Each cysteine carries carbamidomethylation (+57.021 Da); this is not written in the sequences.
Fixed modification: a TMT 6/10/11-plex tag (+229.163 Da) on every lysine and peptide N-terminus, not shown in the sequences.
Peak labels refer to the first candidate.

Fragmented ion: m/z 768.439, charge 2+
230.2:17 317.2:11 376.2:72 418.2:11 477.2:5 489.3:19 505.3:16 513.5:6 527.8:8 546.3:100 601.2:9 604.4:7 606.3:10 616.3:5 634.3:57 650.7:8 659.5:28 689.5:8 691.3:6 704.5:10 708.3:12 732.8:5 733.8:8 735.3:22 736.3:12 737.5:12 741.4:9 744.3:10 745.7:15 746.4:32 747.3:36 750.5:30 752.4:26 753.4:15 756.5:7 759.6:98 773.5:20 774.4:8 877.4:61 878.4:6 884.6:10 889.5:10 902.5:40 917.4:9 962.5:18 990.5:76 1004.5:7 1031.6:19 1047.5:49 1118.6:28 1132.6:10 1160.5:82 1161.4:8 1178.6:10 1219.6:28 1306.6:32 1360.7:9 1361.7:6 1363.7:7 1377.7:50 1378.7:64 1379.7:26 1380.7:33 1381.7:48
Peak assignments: 376.2 y1+; 489.3 y2+; 546.3 y3+; 659.5 y4+; 773.5 y5+; 902.5 y6+; 1031.6 y7+; 1118.6 y8+; 1219.6 y9+; 317.2 b1+; 418.2 b2+; 505.3 b3+; 634.3 b4+; 877.4 b6+; 990.5 b7+; 1047.5 b8+; 1160.5 b9+; 756.5 y5-NH3+; 884.6 y6-H2O+; 616.3 b4-H2O+; 477.2 a3+; 606.3 a4+; 735.3 a5+; 962.5 a7+; 1132.6 a9+; 759.6 parent-H2O++; 774.4 y5+ isotope; 878.4 b6+ isotope; 1161.4 b9+ isotope
Possible peptides:
1) STSEENIGIK (99%)
Chemical formula: C60[13C]8H116N14[15N]2O23; Calculated monoisotopic mass: 1534.8608 Da; Share of listed intensity explained: 60%; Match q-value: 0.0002; Taxon: Homo sapiens

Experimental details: The sample was obtained from Homo sapiens. Sample details: run type: fraction series; strain: Jurkat; material: cells; health: T-cell acute lymphoblastic leukemia cell line; time: 4 hours; tmt channels: vehicle (DMSO) x3, ALV1 1 µM, ALV2 1 µM; fraction: 5. For digestion, trypsin was used. Measured on Orbitrap Fusion Lumos (CID). Fragment masses are of low resolution, good to about 0.5 m/z.